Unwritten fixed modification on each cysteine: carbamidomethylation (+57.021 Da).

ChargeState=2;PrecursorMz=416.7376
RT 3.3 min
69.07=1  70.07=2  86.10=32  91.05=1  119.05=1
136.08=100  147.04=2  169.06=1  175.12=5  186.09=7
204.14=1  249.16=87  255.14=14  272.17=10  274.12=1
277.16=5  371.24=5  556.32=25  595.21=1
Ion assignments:
m/z 175.12: y(1) +R
m/z 272.17: y(2) +P
m/z 371.24: y(3) +V
m/z 556.32: y(5) +GQ
m/z 277.16: b(2) +YI
m/z 255.14: y(2)-NH3
m/z 249.16: a(2)
m/z 186.09: GQ internal
m/z 70.07: imm. P
m/z 86.10: imm. L/I
m/z 136.08: imm. Y
Peptide call: YIGQVPR (confidence 95%)
Precursor mass error: +0.4 ppm
Explained intensity: 97%

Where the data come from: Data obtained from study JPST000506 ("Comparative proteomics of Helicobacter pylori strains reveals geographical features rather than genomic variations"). Sample conditions: organism: Helicobacter pylori. For digestion, trypsin was used.